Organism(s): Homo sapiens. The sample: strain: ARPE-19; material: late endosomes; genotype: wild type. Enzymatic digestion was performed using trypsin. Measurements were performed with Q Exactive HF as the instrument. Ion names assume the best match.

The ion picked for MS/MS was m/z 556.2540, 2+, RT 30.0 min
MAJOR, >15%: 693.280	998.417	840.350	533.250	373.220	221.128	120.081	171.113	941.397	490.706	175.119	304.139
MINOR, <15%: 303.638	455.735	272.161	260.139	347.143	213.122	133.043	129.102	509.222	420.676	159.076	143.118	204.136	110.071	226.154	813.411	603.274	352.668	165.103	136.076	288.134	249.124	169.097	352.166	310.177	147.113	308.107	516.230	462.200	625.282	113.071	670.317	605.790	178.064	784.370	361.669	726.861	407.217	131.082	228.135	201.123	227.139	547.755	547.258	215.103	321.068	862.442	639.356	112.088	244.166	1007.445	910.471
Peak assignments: y1 +R = 175.119; y3 +PT = 373.220; y4 +C[Carbamidomethyl] = 533.250; y5 +C[Carbamidomethyl] = 693.280; y5^2 = 347.143; y6 +F = 840.350; y6^2 = 420.676; y7 +T = 941.397; y8 +G = 998.417; b2 +LG = 171.113; b3 +T = 272.161; y7-H2O^2 = 462.200; y8-H2O^2 = 490.706; a2 = 143.118; a3 = 244.166; GT-CO internal = 131.082; GT internal = 159.076; TF-CO internal = 221.128; TF internal = 249.124; FC[Carbamidomethyl] internal = 308.107; C[Carbamidomethyl]C[Carbamidomethyl] internal = 321.068; imm R-NH3 = 112.088; imm F = 120.081; imm C(cam) = 133.043
Assignment: LGTFC[Carbamidomethyl]C[Carbamidomethyl]PTR
Confidence: firm
Calculated monoisotopic mass: 1110.4950 Da
Precursor mass error: -1.4 ppm
Explained intensity: 70%
Cleavages seen: 7 of 8
Protein match: G-protein coupled receptor 143 (GPR143, P51810)
Position in protein: 6-14
Organism: Homo sapiens
Order not fixed by the main ion series: P7-T8